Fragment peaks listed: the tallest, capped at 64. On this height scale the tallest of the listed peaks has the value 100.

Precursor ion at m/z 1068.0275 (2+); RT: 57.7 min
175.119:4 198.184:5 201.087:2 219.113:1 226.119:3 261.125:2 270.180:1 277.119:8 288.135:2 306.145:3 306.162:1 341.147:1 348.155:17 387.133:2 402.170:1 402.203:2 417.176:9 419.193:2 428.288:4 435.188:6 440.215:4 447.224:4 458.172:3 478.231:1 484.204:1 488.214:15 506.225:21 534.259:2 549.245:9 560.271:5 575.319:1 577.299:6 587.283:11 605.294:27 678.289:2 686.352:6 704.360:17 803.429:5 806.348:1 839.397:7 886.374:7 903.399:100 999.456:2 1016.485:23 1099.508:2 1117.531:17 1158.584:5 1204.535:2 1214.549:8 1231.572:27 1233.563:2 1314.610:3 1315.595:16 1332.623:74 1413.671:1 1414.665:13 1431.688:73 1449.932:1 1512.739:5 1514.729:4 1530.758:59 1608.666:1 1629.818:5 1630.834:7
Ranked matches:
1. SAFEAVVVTNTLPQEENMR (0.99)
PTMs: none | Chemical formula: C91H147N25O32S | Matched intensity: 92% | Source protein: ribose-phosphate diphosphokinase (G4VE33) | Location: 264-282 | Neutral mass: 2134.040 Da | Order not shown by the fragments: S1-F3, E16-N17
Interpreted peaks:
mz,ion
175.119,y1
201.087,int EA
219.113,int AF
226.119,int PQ
270.180,int AVV
277.119,int FE
288.135,b3-H2O
306.145,b3
306.162,y2
348.155,int AFE
417.176,b4-H2O
419.193,int AFEA
435.188,b4
447.224,int FEAV
478.231,a5
484.204,int PQEE
488.214,b5-H2O
506.225,b5
549.245,y4
577.299,a6
587.283,b6-H2O
605.294,b6
678.289,y5
686.352,b7-H2O
704.360,b7
803.429,b8
806.348,y6
886.374,y7-NH3
903.399,y7
999.456,y8-NH3
1016.485,y8
1117.531,y9
1214.549,y10-NH3
1231.572,y10
1314.610,y11-H2O
1315.595,y11-NH3
1332.623,y11
1413.671,y12-H2O
1414.665,y12-NH3
1431.688,y12
1512.739,y13-H2O
1530.758,y13
1629.818,y14
1630.834,y14 iso1

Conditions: Organism of origin: Schistosoma mansoni. Sample details: material: esophageal fragment; time: adult, 45 days after mouse infection. Proteolysis: trypsin.